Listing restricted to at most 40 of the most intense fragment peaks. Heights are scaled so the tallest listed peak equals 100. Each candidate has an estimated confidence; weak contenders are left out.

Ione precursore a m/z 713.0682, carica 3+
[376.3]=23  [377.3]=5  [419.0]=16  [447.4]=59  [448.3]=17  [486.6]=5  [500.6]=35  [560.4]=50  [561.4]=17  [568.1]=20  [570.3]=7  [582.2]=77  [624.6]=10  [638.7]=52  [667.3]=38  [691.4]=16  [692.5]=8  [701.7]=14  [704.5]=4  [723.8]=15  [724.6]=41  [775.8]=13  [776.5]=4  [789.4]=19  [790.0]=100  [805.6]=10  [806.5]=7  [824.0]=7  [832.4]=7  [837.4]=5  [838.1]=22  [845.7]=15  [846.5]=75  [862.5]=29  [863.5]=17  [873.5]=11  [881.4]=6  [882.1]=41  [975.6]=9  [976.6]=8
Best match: (tmt)-INIHEYYLGNMLAK(tmt)
Probability: 99%
Monoisotopic mass: 2136.1807 Da
Precursor mass error: +1.0 ppm
Explained intensity: 56%
Cleavages seen: 9 of 13
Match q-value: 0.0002
Protein's organism: Homo sapiens
Measured neutral mass: 2136.183 Da
Residues whose order the peaks leave open: I1-E5
Annotated peaks: 376.3 [y1] | 377.3 [y1 isotope] | 419.0 [b5^2] | 447.4 [y2] | 448.3 [y2 isotope] | 500.6 [b6^2] | 560.4 [y3] | 561.4 [y3 isotope] | 582.2 [b7^2] | 638.7 [b8^2] | 667.3 [b9^2] | 691.4 [y4] | 692.5 [y4 isotope] | 723.8 [b10^2] | 789.4 [b11^2] | 805.6 [y5] | 806.5 [y5 isotope] | 862.5 [y6] | 863.5 [y6 isotope] | 881.4 [b13^2] | 975.6 [y7]

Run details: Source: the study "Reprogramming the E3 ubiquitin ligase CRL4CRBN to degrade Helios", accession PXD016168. Sample origin: Homo sapiens. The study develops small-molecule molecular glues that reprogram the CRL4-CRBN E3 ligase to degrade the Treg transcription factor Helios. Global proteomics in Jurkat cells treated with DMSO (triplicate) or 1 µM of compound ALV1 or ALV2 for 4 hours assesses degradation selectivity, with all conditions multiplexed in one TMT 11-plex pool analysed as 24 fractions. Recorded for this sample: run type: fraction series; strain: Jurkat; material: cells; health: T-cell acute lymphoblastic leukemia cell line; time: 4 hours; tmt channels: vehicle (DMSO) x3, ALV1 1 µM, ALV2 1 µM; fraction: 7. Digestion: trypsin. The instrument was Orbitrap Fusion Lumos, and the fragmentation method was CID. MS2 resolution: low (0.5 m/z tolerance).